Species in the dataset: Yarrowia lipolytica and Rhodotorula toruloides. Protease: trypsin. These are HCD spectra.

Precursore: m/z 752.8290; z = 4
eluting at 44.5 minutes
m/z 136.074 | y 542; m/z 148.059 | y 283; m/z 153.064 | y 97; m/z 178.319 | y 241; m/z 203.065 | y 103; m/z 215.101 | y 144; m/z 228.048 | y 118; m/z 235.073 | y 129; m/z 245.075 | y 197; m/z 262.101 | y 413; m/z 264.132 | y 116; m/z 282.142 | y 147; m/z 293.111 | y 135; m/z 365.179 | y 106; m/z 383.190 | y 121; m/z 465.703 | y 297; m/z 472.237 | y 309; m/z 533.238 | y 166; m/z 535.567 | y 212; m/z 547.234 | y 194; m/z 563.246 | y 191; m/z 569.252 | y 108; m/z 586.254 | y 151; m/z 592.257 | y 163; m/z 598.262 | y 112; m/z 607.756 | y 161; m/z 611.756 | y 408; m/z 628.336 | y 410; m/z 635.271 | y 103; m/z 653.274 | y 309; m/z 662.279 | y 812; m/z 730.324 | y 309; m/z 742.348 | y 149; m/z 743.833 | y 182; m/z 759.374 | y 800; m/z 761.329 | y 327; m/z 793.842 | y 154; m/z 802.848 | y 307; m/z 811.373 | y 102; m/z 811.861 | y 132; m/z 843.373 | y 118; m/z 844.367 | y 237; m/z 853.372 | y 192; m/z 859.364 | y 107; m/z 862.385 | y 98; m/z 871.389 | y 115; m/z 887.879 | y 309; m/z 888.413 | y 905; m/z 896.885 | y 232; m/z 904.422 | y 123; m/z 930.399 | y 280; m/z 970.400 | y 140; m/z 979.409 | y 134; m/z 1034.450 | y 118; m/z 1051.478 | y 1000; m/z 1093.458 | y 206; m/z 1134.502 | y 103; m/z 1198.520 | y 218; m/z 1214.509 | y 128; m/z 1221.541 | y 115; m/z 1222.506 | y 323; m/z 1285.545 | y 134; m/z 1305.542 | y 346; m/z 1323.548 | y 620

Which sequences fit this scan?
VDSPHGHEAYETPTTTSM[Oxidation]YEMRPINE
Chance of being right: 0.99
Competing matches: n/a

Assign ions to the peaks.
immonium Y 136.074
y1 148.059
int DS 203.065
b2 215.101
int SM[Oxidation] 235.073
y2-NH3 245.075
y2 262.101
int YE 293.111
b9^2 465.703
y4 472.237
b10^2 547.234
b11^2 611.756
y5 628.336
b18^3 653.274
b12^2 662.279
b7 730.324
y6-NH3 742.348
y6 759.374
b14^2 761.329
b15-H2O^2 802.848
y14-CH4SO^2 811.373
b15^2 811.861
y14^2 843.373
b16-H2O^2 853.372
b8 859.364
b16^2 862.385
y7-NH3 871.389
y7 888.413
b17-H2O^2 896.885
b9 930.399
y25^3 970.400
b18^2 979.409
y8-NH3 1034.450
y8 1051.478
b10 1093.458
y9 1198.520
y10-CH4SO 1221.541
b11 1222.506
y10 1285.545
y22^2 1305.542
b12 1323.548

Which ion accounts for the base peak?
The peak at m/z 1051.478 comes from y8, that is, the last 8 residues (YEMRPINE), charge 1+.

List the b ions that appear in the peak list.
b2, b7, b8, b9, b10, b11, b12, b14, b15, b16 and b18.

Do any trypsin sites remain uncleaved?
None present.

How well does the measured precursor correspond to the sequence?
The deviation from the calculated m/z of 752.8314 is -3.2 ppm.